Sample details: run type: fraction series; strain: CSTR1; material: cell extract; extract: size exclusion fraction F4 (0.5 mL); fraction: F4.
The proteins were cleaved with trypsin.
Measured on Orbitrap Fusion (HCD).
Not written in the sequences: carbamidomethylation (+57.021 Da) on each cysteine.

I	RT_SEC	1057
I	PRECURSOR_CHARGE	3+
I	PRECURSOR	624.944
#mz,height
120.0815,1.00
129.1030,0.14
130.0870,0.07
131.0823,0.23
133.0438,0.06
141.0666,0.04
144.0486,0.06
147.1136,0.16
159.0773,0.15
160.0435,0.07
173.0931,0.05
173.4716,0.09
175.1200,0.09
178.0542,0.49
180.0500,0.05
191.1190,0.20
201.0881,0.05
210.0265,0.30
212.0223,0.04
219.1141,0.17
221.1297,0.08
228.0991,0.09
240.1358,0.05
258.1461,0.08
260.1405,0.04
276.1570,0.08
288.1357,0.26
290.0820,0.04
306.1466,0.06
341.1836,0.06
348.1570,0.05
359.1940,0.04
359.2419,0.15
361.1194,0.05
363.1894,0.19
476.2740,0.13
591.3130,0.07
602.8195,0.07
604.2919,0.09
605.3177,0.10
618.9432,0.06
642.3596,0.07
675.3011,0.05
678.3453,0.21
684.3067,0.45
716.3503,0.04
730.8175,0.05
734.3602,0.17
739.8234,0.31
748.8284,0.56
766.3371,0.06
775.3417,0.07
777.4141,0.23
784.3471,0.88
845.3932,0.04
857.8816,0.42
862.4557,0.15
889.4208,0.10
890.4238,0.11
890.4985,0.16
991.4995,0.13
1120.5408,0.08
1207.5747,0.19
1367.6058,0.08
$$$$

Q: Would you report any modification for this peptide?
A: No modifications to list.

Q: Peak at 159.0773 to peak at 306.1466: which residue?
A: The residue matching the gap of 147.0693 is phenylalanine (F), residue mass 147.0684.

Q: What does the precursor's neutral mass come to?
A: The value is 1871.810 Da, the product of (m/z − 1.00728) and 3.

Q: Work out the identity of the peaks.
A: 120.0815 is immonium F; 129.1030 is y1-H2O; 130.0870 is y1-NH3; 131.0823 is a2; 133.0438 is immonium C(cam); 141.0666 is b2-H2O; 147.1136 is y1; 159.0773 is b2; 173.0931 is y3-H2O++; 191.1190 is int(FA-CO); 201.0881 is int(AE); 219.1141 is int(FA); 258.1461 is y2-H2O; 276.1570 is y2; 288.1357 is b3-H2O; 290.0820 is int(EC); 306.1466 is b3; 348.1570 is int(FAE); 361.1194 is int(AEC); 363.1894 is y3; 476.2740 is y4; 604.2919 is y10++; 605.3177 is y5; 618.9432 is precursor-H2O+++; 675.3011 is y11-H2O++; 684.3067 is y11++; 716.3503 is y6-H2O; 734.3602 is y6; 739.8234 is y12-H2O++; 748.8284 is y12++; 775.3417 is y13-H2O++; 784.3471 is y13++; 857.8816 is y14++; 862.4557 is y7; 991.4995 is y8; 1120.5408 is y9; 1207.5747 is y10; 1367.6058 is y11

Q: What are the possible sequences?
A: GTFAECSEEKEELSEK
Confidence in the match: firm, 99%
Next best: n/a

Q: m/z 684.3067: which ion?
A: Peak m/z 684.3067 -> y11++: the last 11 residues (CSEEKEELSEK), charge 2+.

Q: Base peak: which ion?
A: What appears at m/z 120.0815 is immonium F, namely the immonium ion of phenylalanine.

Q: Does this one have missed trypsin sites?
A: Number missed: 1, directly after K10.